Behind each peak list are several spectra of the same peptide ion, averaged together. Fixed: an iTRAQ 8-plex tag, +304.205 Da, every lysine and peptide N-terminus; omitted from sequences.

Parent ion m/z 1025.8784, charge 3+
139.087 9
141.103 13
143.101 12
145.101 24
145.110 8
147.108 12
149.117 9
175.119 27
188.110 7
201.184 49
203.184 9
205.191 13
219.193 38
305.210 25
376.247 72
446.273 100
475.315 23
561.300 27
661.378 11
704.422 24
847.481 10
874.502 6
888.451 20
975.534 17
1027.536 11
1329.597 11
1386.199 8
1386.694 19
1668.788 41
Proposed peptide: AVGESVQKPLEYYDNNVN[Deamidated]GTLR (0.99)
PTMs: deamidation on N18; Formula: C121[13C]14H215N35[15N]2O44; Backbone bonds with an ion: 11 of 21; From protein: UDP-glucose 4-epimerase (galE, P09147); Position in protein: 85-106; Organism: Escherichia coli
Identified fragments: 175.119 (y1), 305.210 (whole tag), 376.247 (b1), 446.273 (y4), 475.315 (b2), 561.300 (y5), 661.378 (b4), 704.422 (b8++), 847.481 (b6), 888.451 (y8), 975.534 (b7), 1329.597 (y11), 1386.199 (b20-NH3++), 1386.694 (b20-NH3++ isotope), 1668.788 (y14)

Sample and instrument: In terms of species, the sample is from Escherichia coli. Ions fragmented via HCD.